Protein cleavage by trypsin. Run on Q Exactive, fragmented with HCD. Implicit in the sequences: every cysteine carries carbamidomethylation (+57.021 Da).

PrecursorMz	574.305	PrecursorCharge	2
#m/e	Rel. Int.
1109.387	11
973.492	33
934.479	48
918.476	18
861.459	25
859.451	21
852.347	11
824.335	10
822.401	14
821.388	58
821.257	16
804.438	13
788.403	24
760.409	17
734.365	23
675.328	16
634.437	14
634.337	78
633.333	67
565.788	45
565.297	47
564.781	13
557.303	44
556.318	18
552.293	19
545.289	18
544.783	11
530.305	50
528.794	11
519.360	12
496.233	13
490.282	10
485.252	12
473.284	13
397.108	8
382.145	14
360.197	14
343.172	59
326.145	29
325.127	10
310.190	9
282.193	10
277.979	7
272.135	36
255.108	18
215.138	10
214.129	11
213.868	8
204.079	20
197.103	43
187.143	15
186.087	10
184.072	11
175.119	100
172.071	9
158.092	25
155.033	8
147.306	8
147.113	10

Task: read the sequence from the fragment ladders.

The neutral mass of the precursor (m/z 574.305, 2+) is 1146.595 Da.

y ladder from the C-terminus, baseline water + proton = 19.018:
y1 175.119: +156.101 = R
y3 360.197: +185.078 = perhaps A + N, or G + Q (order unknown)
y4 473.284: +113.087 = L/I
y6 734.365: +261.081 = perhaps C(+57.02) + T, or M(+15.99) + N (order unknown)
y7 821.388: +87.023 = S
y8 934.479: +113.091 = L/I
Gap between the last y ion and the whole peptide (MH+): 213.12 = perhaps G + R, or N + V (order unknown)

b series, read from the N-terminus, starting from a proton (1.007):
b2 214.129: +213.122 = perhaps G + R, or N + V (order unknown)
b? 675.328: +461.199 = an unresolved gap
b? 788.403: +113.075 = L/I
b? 859.451: +71.048 = A
b? 973.492: +114.041 = N
How far from the last b ion to MH+ minus water? 156.10 = R

So far the sequence reads [213.122]LS[261.081]LANR, with masses in place of the unread parts. Read L as L or I.

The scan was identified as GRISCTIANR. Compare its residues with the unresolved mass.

213.122: GR, 213.123 by calculation
261.081: C[+57.0215]T, 261.078 by calculation
Whole peptide: calculated 1146.593 Da, measured 1146.595.

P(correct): 99%
Peak labels:
| m/z | ion |
|---|---|
| 175.119 | y1 |
| 360.197 | y3 |
| 473.284 | y4 |
| 734.365 | y6 |
| 821.388 | y7 |
| 934.479 | y8 |
| 214.129 | b2 |
| 675.328 | b6 |
| 788.403 | b7 |
| 859.451 | b8 |
| 973.492 | b9 |
| 158.092 | y1-NH3 |
| 272.135 | y2-NH3 |
| 343.172 | y3-NH3 |
| 556.318 | y5-H2O |
| 557.303 | y5-NH3 |
| 197.103 | b2-NH3 |
| 310.190 | b3-NH3 |
| 565.297 | p-H2O++ |
| 565.788 | p-NH3++ |
| 186.087 | internal AN |
| 187.143 | internal TI-CO |
| 215.138 | internal TI |